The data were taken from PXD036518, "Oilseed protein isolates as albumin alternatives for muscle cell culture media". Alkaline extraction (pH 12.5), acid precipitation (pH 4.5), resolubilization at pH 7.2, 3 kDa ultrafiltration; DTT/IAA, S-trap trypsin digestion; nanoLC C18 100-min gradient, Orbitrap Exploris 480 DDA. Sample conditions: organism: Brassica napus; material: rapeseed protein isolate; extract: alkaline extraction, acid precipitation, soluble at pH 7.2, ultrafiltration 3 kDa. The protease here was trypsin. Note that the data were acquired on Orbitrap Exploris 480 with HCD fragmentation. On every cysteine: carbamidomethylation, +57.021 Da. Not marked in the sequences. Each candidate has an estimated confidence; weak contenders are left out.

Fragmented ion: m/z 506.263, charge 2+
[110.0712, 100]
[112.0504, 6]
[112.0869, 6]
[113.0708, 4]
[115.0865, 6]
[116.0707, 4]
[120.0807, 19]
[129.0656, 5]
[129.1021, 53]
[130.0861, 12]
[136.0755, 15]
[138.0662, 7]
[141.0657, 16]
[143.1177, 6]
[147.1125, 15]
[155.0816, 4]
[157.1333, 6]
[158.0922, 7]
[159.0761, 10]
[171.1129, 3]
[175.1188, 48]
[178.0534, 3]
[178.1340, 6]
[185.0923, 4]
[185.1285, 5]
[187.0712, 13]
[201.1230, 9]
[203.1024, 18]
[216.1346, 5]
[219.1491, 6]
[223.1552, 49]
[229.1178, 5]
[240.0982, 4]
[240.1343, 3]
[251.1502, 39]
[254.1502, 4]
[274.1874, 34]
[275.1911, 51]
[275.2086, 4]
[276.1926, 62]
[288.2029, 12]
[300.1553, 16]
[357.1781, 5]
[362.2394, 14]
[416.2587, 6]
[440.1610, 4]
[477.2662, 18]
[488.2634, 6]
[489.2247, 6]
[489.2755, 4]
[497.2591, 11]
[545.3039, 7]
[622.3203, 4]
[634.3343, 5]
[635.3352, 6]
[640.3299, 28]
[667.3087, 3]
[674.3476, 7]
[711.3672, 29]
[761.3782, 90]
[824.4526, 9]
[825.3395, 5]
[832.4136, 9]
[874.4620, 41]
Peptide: HLSEEAVAR
Match confidence: firm, 99%
Modified residues: none
Calculated mass: 1010.5145 Da
Explained intensity: 41%
Observed mass: 1010.511 Da
Annotated peaks: y1 175.1188; y4 416.2587; y5 545.3039; y6 674.3476; y7 761.3782; y8 874.4620; b2 251.1502; b6 667.3087; y1-NH3 158.0922; a2 223.1552; precursor-H2O^2 497.2591; imm H 110.0712; imm R-NH3 112.0869
Apparently also in the isolation window: ADLAYDSKK, charge 2, m/z 505.76; its peaks: y1 147.1125; b2 187.0712; y2 275.2086; b3 300.1553; y3 362.2394; y4 477.2662; y5 640.3299; y6 711.3672; y7 824.4526